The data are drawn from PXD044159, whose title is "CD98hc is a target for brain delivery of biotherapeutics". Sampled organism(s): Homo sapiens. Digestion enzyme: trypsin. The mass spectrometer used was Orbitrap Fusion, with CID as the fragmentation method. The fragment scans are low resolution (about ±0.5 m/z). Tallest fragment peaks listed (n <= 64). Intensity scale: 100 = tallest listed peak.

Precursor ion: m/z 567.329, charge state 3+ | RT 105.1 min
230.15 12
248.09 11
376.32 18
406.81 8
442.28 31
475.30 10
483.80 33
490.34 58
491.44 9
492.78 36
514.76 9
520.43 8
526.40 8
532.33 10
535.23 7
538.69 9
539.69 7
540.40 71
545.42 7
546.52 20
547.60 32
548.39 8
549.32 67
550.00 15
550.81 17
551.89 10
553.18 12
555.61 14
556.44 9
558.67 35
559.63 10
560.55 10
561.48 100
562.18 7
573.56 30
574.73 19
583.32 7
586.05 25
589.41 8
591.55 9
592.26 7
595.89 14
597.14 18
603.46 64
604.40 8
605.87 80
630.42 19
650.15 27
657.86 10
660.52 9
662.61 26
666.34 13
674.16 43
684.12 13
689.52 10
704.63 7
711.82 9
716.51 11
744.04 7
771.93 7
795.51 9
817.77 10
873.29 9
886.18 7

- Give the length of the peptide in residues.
  Peptide length = 11 residues.

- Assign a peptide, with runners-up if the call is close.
  (tmt)-AWHGMATLLNK(tmt)
P(correct): 99%
Could also be: none close

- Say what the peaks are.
  376.32	y1
406.81	b5^2+
442.28	b6^2+
483.80	b7-18^2+
490.34	y2
491.44	y2 13C
492.78	b7^2+
540.40	b8-18^2+
549.32	b8^2+
561.48	precursor-18^3+
603.46	y3
604.40	y3 13C
605.87	b9^2+
716.51	y4

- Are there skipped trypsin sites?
  Count: 0.